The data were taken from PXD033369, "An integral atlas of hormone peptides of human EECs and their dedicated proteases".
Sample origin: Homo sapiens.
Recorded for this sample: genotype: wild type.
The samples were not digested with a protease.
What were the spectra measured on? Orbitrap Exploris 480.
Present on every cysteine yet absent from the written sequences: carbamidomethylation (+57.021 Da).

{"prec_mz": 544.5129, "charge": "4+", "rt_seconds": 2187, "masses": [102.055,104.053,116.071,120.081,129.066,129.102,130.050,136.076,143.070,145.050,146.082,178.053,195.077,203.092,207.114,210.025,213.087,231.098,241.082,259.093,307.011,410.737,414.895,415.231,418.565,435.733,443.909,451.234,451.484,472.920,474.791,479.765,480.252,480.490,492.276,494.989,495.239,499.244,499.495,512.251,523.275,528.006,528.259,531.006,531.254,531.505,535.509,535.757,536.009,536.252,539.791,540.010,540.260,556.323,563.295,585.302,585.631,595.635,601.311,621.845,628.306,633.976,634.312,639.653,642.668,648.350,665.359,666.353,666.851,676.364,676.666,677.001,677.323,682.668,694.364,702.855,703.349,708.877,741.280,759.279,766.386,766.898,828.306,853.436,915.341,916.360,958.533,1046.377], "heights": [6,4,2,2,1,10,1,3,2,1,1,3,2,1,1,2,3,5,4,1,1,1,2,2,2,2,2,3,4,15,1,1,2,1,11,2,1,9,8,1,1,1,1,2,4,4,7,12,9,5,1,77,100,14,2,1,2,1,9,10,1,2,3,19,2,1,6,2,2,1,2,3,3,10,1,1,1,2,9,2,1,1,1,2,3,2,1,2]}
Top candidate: EEDNRDSSMKLSFRARAY
Assignment confidence: 99%
Modified residues: none
Chemical formula: C90H143N29O32S
Theoretical neutral mass: 2174.0175 Da
Intensity explained: 71%
Bonds covered: 12 of 17
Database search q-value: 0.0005
Residues whose order the peaks leave open: S12-R14, A15-Y18
Peak annotations: a1 = 102.055, imm. M = 104.053, imm. F = 120.081, imm. Y = 136.076, a2 = 231.098, b2-H2O = 241.082, b2 = 259.093, y10+++ = 414.895, y10+++ 13C = 415.231, y7++ = 435.733, y11+++ = 443.909, y15++++ = 451.234, y15++++ 13C = 451.484, y12+++ = 472.920, y4 = 480.252, y8++ = 492.276, y17++++ = 512.251, parent-H2O++++ = 540.010, parent-NH3++++ = 540.260, y9++ = 556.323, y14+++ = 563.295, y15+++ = 601.311, y10++ = 621.845, y16+++ = 639.653, y11++ = 665.359, y17+++ = 682.668, y12++ = 708.877, b6-H2O = 741.280, y13++ = 766.386, b7-H2O = 828.306, y7-NH3 = 853.436, b8-H2O = 915.341, b9-H2O = 1046.377